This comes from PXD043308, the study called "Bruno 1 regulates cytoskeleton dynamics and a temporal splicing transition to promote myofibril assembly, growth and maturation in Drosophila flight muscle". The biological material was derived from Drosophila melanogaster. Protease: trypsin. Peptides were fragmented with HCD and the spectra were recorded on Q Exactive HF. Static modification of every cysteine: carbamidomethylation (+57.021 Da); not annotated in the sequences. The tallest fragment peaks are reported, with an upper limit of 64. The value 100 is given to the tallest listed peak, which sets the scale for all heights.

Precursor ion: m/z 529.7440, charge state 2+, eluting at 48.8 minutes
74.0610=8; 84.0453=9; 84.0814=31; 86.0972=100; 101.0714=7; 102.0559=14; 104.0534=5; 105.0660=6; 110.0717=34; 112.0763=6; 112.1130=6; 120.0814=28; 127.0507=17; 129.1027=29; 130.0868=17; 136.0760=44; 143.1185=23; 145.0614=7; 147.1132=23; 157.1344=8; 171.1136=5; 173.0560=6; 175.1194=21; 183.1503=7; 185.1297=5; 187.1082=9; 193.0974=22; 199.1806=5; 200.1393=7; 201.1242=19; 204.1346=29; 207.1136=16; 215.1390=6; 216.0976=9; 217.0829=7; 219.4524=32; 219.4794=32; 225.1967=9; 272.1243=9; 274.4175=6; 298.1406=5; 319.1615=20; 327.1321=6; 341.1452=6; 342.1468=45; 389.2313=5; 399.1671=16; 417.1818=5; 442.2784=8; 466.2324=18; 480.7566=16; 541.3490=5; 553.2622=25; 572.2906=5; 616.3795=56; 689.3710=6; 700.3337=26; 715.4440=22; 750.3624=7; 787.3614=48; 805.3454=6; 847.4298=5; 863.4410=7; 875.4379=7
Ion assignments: 147.1132 y1 | 204.1346 y2 | 319.1615 y3 | 466.2324 y4 | 553.2622 y5 | 700.3337 y6 | 787.3614 y7 | 173.0560 b2 | 272.1243 b3 | 129.1027 y1-18 | 130.0868 y1-17 | 187.1082 y2-17 | 341.1452 b4-18 | 145.0614 a2 | 84.0814 K-17 immonium | 120.0814 F immonium
Candidate peptides:
  GDVSFSFDGK	0.99
Formula: C47H67N11O17 | Calculated mass: 1057.4716 Da | Precursor error: +1.7 ppm | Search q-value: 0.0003 | Protein match: Stretchin-Mlck, isoform U (Strn-Mlck, A0A0B4KG35) | Location: 766-775 | Organism: Drosophila melanogaster | Precursor neutral mass: 1057.473 Da